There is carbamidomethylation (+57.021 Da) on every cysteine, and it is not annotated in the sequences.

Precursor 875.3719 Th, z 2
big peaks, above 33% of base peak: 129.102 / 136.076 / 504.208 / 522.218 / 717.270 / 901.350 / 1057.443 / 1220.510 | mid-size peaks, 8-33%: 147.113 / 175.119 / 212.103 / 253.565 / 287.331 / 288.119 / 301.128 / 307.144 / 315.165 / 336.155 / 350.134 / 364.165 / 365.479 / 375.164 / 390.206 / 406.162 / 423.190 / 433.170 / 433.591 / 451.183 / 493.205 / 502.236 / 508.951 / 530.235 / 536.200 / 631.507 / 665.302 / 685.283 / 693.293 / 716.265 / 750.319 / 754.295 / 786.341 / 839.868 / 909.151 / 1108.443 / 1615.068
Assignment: ATGYHYGVFTCEGCK
Probability: 0.99
Modified residues: only the fixed ones
Monoisotopic mass: 1748.7287 Da
Matched intensity: 43%
Backbone bonds with an ion: 9 of 14
Observed mass: 1748.729 Da
Residues whose order the peaks leave open: A1-H5, T10-C11
Matched peaks: 1057.443 -> y9; 136.076 -> immonium Y; 129.102 -> y1-H2O; 1220.510 -> y10; 901.350 -> y7; 451.183 -> y7++; 212.103 -> b3-H2O; 364.165 -> y3; 665.302 -> a6; 375.164 -> b4-H2O; 754.295 -> y6; 493.205 -> y4; 750.319 -> b7; 530.235 -> b5; 693.293 -> b6; 307.144 -> y2; 147.113 -> y1

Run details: The sample was sourced from Nematostella vectensis. Protease for the digest: trypsin. How were the spectra acquired? On Q Exactive, using HCD.